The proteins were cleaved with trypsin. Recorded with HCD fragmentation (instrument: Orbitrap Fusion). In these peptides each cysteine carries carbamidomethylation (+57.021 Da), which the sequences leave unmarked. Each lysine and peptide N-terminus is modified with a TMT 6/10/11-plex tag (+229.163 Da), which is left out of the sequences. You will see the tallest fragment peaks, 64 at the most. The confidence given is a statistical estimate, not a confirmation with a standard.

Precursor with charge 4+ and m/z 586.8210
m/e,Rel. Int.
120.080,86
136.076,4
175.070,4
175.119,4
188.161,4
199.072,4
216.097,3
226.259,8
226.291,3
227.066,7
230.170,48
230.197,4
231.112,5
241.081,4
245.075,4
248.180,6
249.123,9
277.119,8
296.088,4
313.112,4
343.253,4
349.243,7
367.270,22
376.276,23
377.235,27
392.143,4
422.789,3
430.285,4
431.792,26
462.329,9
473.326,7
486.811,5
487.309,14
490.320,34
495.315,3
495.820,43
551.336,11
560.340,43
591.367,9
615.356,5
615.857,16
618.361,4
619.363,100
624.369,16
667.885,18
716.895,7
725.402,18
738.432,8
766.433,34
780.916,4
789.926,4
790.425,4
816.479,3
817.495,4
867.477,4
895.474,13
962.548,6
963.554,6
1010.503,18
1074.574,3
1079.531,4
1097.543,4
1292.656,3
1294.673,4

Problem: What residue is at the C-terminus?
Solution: Lysine, K.

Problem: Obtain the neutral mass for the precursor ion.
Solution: It is 2343.255 Da, since (m/z − 1.00728) × 4 gives that value.

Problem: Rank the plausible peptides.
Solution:
1) FIEFEDSQEQEKK (confident)

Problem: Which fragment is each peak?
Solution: 120.080: imm. F | 216.097: int(SQ) | 227.066: int(ED-H2O) | 230.170: tag ion | 245.075: int(ED) | 249.123: int(EF-CO) | 277.119: int(EF) | 349.243: a1 | 367.270: y2^2 | 376.276: y1 | 377.235: b1 | 392.143: int(FED) | 422.789: y3-H2O^2 | 431.792: y3^2 | 462.329: a2 | 486.811: y4-H2O^2 | 487.309: y4-NH3^2 | 490.320: b2 | 495.820: y4^2 | 551.336: y5-H2O^2 | 560.340: y5^2 | 591.367: a3 | 615.356: y6-H2O^2 | 615.857: y6-NH3^2 | 619.363: b3 | 624.369: y6^2 | 667.885: y7^2 | 716.895: y8-NH3^2 | 725.402: y8^2 | 738.432: a4 | 766.433: b4 | 780.916: y9-H2O^2 | 789.926: y9^2 | 790.425: y9^2+i | 867.477: a5 | 895.474: b5 | 1010.503: b6 | 1079.531: b7-H2O | 1097.543: b7

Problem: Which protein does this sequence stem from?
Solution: C-Jun-amino-terminal kinase-interacting protein 4 (SPAG9, O60271), residues 103 to 115.